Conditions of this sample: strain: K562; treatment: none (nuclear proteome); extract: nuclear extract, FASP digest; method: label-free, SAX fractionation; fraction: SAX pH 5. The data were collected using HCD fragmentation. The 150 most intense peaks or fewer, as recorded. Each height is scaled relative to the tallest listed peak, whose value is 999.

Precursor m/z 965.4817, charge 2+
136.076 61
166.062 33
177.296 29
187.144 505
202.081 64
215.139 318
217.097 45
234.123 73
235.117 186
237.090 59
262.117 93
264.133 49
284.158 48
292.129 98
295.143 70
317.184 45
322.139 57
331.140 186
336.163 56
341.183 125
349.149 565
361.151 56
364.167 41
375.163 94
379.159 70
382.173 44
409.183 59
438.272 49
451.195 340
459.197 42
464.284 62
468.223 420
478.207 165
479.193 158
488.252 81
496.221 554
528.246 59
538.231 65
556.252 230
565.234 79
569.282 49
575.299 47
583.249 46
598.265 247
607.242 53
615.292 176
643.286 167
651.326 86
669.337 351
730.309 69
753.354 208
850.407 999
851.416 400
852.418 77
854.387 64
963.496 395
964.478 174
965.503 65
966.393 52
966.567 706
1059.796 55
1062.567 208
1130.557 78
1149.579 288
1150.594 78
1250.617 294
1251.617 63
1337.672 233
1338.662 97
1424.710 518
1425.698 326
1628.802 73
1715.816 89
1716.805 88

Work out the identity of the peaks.
753.354	y6
850.407	y7 +P
963.496	y8 +L
1062.567	y9 +V
1149.579	y10 +S
575.299	y10++
1250.617	y11 +T
1337.672	y12 +S
669.337	y12++
1424.710	y13 +S
1628.802	y15 +GF
1715.816	y16 +S
215.139	b2 +TL
284.158	b3-H2O
341.183	b4-H2O
488.252	b5-H2O
187.144	a2
235.117	int PH
292.129	int SGF
322.139	int FSS
336.163	int PHT
379.159	int SGFS
459.197	int HTGY
556.252	int PHTGY
136.076	imm Y
851.416	y7 iso1
852.418	y7 iso2
1251.617	y11 iso1
1716.805	y16 iso1

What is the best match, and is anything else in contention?
TLSGFSSTSVLPHTGYIY
How sure: almost certain

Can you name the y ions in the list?
y6, y7, y8, y9, y10, y11, y12, y13, y15 and y16.

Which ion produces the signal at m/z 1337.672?
That peak, m/z 1337.672, is y12: the last 12 residues (STSVLPHTGYIY), charge 1+.

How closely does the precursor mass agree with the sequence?
m/z calculated: 965.4833. Resulting error: -1.6 ppm.